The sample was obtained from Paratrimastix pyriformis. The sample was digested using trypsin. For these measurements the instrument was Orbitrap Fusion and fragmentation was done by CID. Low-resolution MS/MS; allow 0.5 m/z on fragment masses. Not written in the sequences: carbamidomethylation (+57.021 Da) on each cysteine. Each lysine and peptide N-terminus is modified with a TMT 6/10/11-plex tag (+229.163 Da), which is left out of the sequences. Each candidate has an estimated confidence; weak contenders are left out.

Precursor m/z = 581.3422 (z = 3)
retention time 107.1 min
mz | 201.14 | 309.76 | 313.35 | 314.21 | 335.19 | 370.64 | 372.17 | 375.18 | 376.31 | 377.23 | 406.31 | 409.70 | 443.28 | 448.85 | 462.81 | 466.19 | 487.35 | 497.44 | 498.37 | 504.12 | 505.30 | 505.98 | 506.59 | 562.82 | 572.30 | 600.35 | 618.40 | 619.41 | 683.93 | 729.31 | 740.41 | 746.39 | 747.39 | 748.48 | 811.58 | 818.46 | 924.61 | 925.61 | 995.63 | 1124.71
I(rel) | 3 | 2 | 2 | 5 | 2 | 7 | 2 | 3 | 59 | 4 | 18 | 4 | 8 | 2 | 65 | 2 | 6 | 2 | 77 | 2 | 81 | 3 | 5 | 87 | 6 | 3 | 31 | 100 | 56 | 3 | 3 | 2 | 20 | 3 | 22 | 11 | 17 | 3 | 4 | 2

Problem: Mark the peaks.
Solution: y1 +K (376.31), y2 +E (505.30), y3 +L (618.40), y4 +E (747.39), y5 +A (818.46), y5²⁺ (409.70), y6²⁺ +I (466.19), b3 +VEN (572.30), b4²⁺ +P (335.19), b5 +A (740.41), b6 +A (811.58), b6²⁺ (406.31), b7 +I (924.61), b7²⁺ (462.81), b8 +A (995.63), b8²⁺ (498.37), b9 +E (1124.71), b9²⁺ (562.82), b10²⁺ +L (619.41), b11²⁺ +E (683.93), y2-H2O (487.35), y3-H2O (600.35), y1 iso1 (377.23), y4 iso1 (748.48), b7 iso1 (925.61)

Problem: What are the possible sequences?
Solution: VENPAAIAELEK 99%

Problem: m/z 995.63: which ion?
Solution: The identity of the m/z 995.63 peak is b8: the first 8 residues (VENPAAIA), charge 1+.

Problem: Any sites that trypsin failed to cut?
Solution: No, none.

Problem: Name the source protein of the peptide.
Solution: CCT-beta (PAPYR_4665, A0ABQ8UPV6), residues 252 to 263.